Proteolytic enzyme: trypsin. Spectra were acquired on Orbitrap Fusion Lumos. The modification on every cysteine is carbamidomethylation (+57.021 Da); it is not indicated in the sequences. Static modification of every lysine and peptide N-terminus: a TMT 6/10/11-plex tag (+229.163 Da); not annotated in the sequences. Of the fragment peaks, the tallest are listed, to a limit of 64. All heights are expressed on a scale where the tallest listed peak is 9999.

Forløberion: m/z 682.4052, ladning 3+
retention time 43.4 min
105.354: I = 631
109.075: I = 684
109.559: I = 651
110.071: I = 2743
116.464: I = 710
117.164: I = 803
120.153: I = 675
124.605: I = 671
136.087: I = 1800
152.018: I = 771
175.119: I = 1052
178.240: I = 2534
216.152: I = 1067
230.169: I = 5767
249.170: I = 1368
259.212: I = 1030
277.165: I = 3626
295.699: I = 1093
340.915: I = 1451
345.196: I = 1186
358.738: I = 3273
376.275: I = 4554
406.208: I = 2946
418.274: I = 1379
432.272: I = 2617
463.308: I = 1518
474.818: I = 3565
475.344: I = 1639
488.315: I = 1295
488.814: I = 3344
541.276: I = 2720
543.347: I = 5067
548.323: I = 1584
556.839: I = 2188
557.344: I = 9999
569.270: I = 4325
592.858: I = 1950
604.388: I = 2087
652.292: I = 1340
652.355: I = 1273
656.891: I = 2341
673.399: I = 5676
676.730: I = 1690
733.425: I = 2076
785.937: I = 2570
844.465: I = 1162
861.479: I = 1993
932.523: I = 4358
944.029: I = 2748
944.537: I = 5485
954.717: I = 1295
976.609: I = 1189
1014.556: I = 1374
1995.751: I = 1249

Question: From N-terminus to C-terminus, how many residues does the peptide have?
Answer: Peptide length = 11 residues.

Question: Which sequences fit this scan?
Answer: KEFLHAQEEVK 99%

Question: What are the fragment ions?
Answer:
immonium H: 110.071
tag ion: 230.169
b2++: 358.738
y1: 376.275
b3++: 432.272
y2: 475.344
b4++: 488.814
b5++: 557.344
b6++: 592.858
y3: 604.388
b7++: 656.891
precursor-NH3+++: 676.730
y4: 733.425
b9++: 785.937
y5-NH3: 844.465
y5: 861.479
y6: 932.523

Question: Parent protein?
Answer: AAA+ ATPase domain-containing protein (PSMC4, A0ABI8AID0), residues 70 to 80.

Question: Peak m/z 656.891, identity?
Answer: Identity of m/z 656.891: b7++ - the first 7 residues (KEFLHAQ), charge 2+.

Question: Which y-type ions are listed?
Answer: y1, y2, y3, y4, y5 and y6.